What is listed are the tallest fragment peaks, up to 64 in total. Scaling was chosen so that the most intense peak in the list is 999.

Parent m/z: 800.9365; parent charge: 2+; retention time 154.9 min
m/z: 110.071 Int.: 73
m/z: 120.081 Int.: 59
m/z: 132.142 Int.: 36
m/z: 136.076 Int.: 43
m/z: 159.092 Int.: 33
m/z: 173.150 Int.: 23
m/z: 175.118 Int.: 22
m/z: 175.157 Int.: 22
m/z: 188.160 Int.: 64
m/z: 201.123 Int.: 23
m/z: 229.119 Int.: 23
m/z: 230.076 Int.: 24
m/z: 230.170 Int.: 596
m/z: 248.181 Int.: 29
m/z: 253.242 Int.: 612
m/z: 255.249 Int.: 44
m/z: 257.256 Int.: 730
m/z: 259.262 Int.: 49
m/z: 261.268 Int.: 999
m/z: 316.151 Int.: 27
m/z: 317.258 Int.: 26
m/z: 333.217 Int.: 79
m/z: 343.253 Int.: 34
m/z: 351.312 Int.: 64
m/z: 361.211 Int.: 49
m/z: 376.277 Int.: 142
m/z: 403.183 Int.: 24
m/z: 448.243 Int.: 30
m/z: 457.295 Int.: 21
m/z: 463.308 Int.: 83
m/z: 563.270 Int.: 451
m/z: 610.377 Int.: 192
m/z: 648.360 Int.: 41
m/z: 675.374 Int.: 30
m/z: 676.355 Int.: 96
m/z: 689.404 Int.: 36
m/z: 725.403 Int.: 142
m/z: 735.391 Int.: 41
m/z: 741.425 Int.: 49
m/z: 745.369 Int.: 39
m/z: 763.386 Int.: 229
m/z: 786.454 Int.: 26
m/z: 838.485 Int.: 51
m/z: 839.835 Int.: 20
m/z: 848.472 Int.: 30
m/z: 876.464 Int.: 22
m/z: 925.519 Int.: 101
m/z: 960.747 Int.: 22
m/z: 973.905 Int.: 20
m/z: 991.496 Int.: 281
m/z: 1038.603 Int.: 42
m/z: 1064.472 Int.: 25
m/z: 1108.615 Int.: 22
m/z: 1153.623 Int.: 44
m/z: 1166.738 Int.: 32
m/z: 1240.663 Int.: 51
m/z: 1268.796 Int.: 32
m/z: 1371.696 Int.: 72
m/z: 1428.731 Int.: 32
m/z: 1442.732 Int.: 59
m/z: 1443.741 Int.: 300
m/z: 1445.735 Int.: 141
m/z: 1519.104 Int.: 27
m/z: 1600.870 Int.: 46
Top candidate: [+229.1629]-MSDLSIDFSK[+229.1629]
Conf.: 99%
Modifications: a TMT 6/10/11-plex tag on the N-terminus and a TMT 6/10/11-plex tag on K10; Chemical formula: C65[13C]8H119N13[15N]2O22S; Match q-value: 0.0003; Protein match: Patched 1 (MGAL_10B005736, A0A8B6DY98); Location: 1130-1139; Neutral mass: 1599.858 Da; Residues whose order the peaks leave open: none
Annotation: 120.081 (immonium F), 230.170 (tag ion), 316.151 (int. SDL), 333.217 (a1), 361.211 (b1), 376.277 (y1), 403.183 (int. SDLS), 448.243 (b2), 463.308 (y2), 563.270 (b3), 610.377 (y3), 648.360 (a4), 676.355 (b4), 725.403 (y4), 735.391 (a5), 745.369 (b5-H2O), 763.386 (b5), 838.485 (y5), 848.472 (a6), 876.464 (b6), 925.519 (y6), 991.496 (b7), 1038.603 (y7), 1153.623 (y8), 1240.663 (y9), 1600.870 (p)

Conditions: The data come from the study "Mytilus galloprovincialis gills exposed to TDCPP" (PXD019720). The sample is from Mytilus galloprovincialis. Experimental condition: run type: fraction series; material: gills; mixed conditions: control, solvent control (acetone) and TDCPP 10 µg/L at 7 and 28 days; extract: high pH reversed-phase peptide fraction; fraction: fraction 5. Enzymatic digestion was performed using trypsin. Acquisition was done on LTQ Orbitrap Elite.